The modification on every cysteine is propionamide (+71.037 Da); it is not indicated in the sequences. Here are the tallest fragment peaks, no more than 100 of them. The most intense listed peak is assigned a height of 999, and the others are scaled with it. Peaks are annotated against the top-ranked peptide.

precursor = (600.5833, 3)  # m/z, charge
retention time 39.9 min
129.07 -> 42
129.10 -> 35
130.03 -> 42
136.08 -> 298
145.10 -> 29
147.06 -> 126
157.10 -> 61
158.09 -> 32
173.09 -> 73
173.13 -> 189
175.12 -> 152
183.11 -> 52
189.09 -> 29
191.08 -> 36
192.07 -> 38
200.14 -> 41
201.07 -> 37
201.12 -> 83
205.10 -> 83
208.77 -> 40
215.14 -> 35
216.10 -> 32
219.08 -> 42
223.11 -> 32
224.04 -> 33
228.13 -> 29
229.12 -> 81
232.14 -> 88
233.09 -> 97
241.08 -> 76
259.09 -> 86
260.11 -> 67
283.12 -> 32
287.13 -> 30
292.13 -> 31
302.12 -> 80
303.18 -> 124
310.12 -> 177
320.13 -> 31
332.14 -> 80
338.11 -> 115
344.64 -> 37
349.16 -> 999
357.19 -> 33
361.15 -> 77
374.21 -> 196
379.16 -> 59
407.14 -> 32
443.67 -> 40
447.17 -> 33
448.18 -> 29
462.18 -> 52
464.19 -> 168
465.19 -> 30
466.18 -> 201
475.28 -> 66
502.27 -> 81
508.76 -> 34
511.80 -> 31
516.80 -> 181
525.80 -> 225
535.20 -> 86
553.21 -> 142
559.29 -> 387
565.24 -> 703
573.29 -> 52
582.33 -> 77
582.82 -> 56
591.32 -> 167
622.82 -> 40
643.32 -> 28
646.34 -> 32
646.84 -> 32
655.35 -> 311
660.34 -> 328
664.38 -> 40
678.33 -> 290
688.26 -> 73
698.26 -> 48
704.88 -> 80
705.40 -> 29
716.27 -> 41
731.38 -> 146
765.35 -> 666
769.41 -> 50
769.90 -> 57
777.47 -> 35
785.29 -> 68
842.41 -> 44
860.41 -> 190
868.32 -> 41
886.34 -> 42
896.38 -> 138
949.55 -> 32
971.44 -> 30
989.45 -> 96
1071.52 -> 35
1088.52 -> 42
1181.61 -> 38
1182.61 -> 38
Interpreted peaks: y1 +R (175.12), y2 +C (349.16), y3 +D (464.19), y4 +T (565.24), y4^2 (283.12), y5 +I (678.33), y6 +S (765.35), y7 +M (896.38), b2 +CY (338.11), b3 +Q (466.18), b4 +S (553.21), b5 +Y (716.27), y1-NH3 (158.09), y2-NH3 (332.14), y3-NH3 (447.17), b4-H2O (535.20), b5-H2O (698.26), b6-H2O (785.29), b7-H2O (886.34), a1 (147.06), a2 (310.12), SI-CO internal (173.13), SI-H2O internal (183.11), ST internal (189.09), MS-CO internal (191.08), MS-H2O internal (201.07), SI internal (201.12), TM-CO internal (205.10), IT internal (215.14), QS internal (216.10), MS internal (219.08), TM internal (233.09), YQ internal (292.13), STM-H2O internal (302.12), STM internal (320.13), YQS-H2O internal (361.15), YQS internal (379.16), imm(Y) (136.08)
Sequence: CYQSYSTMSITDCR
Chance of being right: 99%
Modified residues: only the fixed ones
Theoretical neutral mass: 1798.7324 Da
Precursor error: -2.4 ppm
Matched intensity: 54%
Backbone bonds with an ion: 11 of 13
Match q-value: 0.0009
Measured neutral mass: 1798.728 Da
Termini: one end was not made by the enzyme
Residues the ladder does not order: C1-Y2, S6-T7

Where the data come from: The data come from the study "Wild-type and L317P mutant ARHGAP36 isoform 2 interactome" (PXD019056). Sample source (organism): Mus musculus. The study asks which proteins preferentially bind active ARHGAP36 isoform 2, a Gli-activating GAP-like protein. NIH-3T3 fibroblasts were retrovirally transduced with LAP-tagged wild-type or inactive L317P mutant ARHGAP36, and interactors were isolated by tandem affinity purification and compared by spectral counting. Recorded for this sample: strain: NIH-3T3; material: fibroblast cells; treatment: retroviral transduction of ARHGAP36-LAP; time: 24 hours after transduction; medium: DMEM with 10% calf serum; extract: LAP tandem affinity purification (anti-GFP and S-protein beads), on-bead digest. Enzyme used for proteolysis: trypsin.